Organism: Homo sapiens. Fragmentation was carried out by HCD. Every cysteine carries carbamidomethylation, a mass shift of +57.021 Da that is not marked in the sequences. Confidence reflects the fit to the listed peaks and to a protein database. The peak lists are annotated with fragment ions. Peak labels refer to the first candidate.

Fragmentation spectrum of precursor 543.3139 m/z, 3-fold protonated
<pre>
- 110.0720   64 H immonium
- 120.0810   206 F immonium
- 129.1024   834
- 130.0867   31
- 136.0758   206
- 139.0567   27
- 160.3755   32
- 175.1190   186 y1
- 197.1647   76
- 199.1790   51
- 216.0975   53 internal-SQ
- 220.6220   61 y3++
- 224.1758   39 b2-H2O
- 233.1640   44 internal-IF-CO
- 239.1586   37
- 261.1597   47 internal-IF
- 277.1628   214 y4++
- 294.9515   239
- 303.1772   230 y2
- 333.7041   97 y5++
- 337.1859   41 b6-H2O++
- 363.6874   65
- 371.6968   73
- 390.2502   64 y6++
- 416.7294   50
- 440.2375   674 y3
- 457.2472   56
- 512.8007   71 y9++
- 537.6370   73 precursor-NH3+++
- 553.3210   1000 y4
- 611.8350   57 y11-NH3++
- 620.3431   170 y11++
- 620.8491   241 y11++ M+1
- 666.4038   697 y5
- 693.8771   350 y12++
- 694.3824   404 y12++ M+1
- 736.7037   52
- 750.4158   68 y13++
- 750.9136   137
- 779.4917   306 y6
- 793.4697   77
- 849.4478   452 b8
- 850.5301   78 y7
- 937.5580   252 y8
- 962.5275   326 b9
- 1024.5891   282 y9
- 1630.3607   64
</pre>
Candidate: KIFSQSSALILHQR
P(correct): 99%
Other contenders: n/a
Modified residues: none
Elemental formula: C73H122N22O20
Monoisotopic mass: 1626.9206 Da
Precursor mass error: -0.4 ppm
Explained intensity: 76%
Bonds covered: 12 of 13
Protein match: Zinc finger protein 396 (ZNF396, Q96N95)
Species: Homo sapiens
Order taken from the database: S4-Q5